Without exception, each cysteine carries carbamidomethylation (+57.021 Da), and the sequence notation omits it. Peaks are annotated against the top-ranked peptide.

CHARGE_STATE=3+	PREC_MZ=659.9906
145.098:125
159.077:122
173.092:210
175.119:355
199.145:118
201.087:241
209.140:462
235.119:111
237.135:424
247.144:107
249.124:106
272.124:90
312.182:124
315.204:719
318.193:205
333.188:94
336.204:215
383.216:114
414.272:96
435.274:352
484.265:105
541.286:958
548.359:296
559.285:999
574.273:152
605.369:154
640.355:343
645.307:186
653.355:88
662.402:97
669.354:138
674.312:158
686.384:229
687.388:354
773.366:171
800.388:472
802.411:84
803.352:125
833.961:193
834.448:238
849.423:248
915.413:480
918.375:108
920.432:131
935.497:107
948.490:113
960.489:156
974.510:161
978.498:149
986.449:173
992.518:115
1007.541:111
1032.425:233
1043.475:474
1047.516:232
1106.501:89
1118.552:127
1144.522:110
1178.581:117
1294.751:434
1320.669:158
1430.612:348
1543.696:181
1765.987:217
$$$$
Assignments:
m/z 175.119: y1 +R
m/z 312.182: y2 +H
m/z 383.216: y3 +A
m/z 484.265: y4 +T
m/z 541.286: y5 +G
m/z 640.355: y6 +V
m/z 800.388: y7 +C
m/z 915.413: y8 +D
m/z 986.449: y9 +A
m/z 1043.475: y10 +G
m/z 1144.522: y11 +T
m/z 1430.612: y15
m/z 1543.696: y16 +I
m/z 237.135: b2 +HV
m/z 336.204: b3 +V
m/z 435.274: b4 +V
m/z 548.359: b5 +I
m/z 662.402: b7 +GG
m/z 834.448: b9 +GD
m/z 935.497: b10 +T
m/z 992.518: b11 +G
m/z 1178.581: b13 +AD
m/z 318.193: b3-18
m/z 974.510: b11-18
m/z 209.140: a2
m/z 145.098: int(TA-28)
m/z 159.077: int(TG)
m/z 173.092: int(TA)
m/z 199.145: int(VV)
Leading candidate: HVVVIGGGDTGADCVGTAHR
Estimated confidence: 99%
Alternative assignments: nothing close
Theoretical neutral mass: 1976.9487 Da | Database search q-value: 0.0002 | Protein: Glutamate synthase (NADPH) small chain (gltB2, A0ABY3Z900) | Position in protein: 284-303 | Observed mass: 1976.950 Da | Order not fixed by the main ion series: H1-V2, G8-D9

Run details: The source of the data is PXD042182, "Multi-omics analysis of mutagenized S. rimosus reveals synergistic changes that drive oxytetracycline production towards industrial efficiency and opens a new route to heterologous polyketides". Sample organism: Streptomyces rimosus subsp. rimosus. Sample details: material: cells. Proteolytic enzyme: trypsin. The data come from Q Exactive HF. The software merged each recognised isotope cluster into one peak at charge 1.